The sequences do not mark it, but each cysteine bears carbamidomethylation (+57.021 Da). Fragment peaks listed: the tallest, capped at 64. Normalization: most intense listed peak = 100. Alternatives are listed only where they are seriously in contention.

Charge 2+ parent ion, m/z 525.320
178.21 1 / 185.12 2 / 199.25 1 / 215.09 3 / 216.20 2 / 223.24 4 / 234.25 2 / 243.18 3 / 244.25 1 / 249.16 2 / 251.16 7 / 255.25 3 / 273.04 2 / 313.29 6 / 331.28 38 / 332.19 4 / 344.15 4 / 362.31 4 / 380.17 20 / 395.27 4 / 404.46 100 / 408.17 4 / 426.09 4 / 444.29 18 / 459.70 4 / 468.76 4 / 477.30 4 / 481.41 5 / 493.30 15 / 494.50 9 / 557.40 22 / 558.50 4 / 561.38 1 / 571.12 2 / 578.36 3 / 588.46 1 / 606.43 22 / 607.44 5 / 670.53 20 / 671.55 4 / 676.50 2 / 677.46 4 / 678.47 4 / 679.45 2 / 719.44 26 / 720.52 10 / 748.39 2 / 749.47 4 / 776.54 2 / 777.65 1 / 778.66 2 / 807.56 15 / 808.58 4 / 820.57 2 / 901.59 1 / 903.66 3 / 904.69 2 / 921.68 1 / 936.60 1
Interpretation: IEHILIPSK (0.99)
PTMs: none
Chemical formula: C49H84N12O13
Bonds covered: 7 of 8
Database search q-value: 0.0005
Protein match: DEAD-box ATP-dependent RNA helicase CshB (cshB, P54475)
Position in protein: 220-228
What each peak is: a2 at 215.09, y2 at 234.25, b2 at 243.18, y3-H2O at 313.29, y3 at 331.28, b3-H2O at 362.31, b3 at 380.17, y7++ at 404.46, y4 at 444.29, b4 at 493.30, y5 at 557.40, y5 isotope at 558.50, a5 at 578.36, b5 at 606.43, b5 isotope at 607.44, y6 at 670.53, y6 isotope at 671.55, b6 at 719.44, b6 isotope at 720.52, y7 at 807.56, y7 isotope at 808.58, b8 at 903.66

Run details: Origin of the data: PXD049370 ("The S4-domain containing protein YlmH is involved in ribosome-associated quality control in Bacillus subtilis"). The sample material stems from Bacillus subtilis subsp. subtilis str. 168. Sample details: strain: 168; material: cells; medium: LB; extract: anti-FLAG affinity pull-down, in-gel tryptic digest. Protein cleavage by trypsin. Spectrometer: Q Exactive Plus. Fragment masses are of low resolution, good to about 0.5 m/z.